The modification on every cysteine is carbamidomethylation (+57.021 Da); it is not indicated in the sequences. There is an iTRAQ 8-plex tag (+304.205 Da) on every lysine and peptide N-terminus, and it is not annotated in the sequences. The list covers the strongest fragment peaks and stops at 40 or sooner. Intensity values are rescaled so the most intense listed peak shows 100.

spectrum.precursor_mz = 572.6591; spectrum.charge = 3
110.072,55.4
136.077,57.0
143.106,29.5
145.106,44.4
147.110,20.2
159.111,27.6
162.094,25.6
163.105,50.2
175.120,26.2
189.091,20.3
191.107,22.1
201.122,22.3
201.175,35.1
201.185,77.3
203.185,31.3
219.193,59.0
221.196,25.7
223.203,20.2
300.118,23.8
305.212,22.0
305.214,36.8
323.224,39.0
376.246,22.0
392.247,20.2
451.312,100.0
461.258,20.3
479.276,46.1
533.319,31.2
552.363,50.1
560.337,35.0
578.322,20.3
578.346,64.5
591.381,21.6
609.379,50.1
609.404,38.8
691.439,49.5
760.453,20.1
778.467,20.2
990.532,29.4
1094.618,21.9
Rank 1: SSVISETVGTK [0.99]
PTMs: only the fixed ones | Elemental formula: C60[13C]14H130N18[15N]2O25 | Calculated monoisotopic mass: 1714.9926 Da | Intensity explained: 38% | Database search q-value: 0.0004 | Observed mass: 1714.955 Da
Fragment ions: intact tag = 305.212, b1 = 392.247, y1 = 451.312, b2-H2O = 461.258, b2 = 479.276, y2 = 552.363, b3-H2O = 560.337, b3 = 578.346, y3-H2O = 591.381, y3 = 609.379, b4 = 691.439, b5-H2O = 760.453, b5 = 778.467, b7-H2O = 990.532

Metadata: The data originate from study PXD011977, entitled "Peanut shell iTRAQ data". The biological source of the sample is Arachis hypogaea. Sample conditions: run type: fraction series; material: shell; extract: high-pH reversed-phase peptide fraction; itraq channels: mixed treatment conditions. Digestion: trypsin. Which instrument? TripleTOF 5600.